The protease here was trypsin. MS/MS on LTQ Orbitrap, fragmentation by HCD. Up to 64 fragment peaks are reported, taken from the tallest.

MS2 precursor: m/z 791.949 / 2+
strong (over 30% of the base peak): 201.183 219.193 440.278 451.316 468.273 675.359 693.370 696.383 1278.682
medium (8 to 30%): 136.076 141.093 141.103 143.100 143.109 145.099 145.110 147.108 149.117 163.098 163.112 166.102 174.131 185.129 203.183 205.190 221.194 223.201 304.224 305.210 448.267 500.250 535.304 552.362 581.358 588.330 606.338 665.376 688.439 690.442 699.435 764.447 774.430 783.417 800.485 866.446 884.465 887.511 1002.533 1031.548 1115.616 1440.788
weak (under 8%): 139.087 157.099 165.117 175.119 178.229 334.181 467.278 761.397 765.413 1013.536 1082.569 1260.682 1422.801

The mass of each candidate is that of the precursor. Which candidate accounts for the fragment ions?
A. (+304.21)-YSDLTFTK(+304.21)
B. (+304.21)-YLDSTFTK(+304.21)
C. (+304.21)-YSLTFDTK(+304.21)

The answer is B.

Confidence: high
Fragment annotation: 136.076 Imm-Y; 305.210 tag ion; 440.278 a1; 451.316 y1; 468.273 b1; 552.362 y2; 581.358 b2; 696.383 b3; 699.435 y3; 765.413 b4-18; 783.417 b4; 800.485 y4; 866.446 b5-18; 884.465 b5; 887.511 y5; 1002.533 y6; 1013.536 b6-18; 1031.548 b6; 1115.616 y7